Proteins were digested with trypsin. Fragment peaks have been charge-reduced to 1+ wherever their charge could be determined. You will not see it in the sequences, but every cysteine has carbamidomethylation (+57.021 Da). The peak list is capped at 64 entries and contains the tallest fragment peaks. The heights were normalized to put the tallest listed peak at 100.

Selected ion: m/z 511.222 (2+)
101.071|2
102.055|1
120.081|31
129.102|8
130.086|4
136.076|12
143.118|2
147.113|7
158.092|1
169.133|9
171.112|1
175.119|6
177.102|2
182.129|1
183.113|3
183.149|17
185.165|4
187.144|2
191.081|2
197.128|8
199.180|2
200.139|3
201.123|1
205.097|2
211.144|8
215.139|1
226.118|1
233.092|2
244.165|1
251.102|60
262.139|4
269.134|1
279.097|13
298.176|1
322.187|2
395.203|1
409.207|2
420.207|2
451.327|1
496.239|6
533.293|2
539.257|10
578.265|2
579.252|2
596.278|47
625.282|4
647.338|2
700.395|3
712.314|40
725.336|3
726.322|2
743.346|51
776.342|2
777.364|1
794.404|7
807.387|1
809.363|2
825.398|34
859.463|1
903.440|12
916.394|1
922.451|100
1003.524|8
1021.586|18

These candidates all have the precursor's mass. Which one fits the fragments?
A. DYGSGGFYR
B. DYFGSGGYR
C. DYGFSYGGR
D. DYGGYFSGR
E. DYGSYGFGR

(B)
Compare the matched b and y ions: 3 for A, 6 for B, 4 for C, 3 for D and 3 for E.

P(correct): 99%
Explained peaks: immonium F 120.081 | immonium Y 136.076 | y1-17 158.092 | y1 175.119 | int. FG-28 177.102 | int. FG 205.097 | a2 251.102 | b2 279.097 | y3 395.203 | y5 539.257 | y6-18 578.265 | y6-17 579.252 | y6 596.278 | y7-18 725.336 | y7-17 726.322 | y7 743.346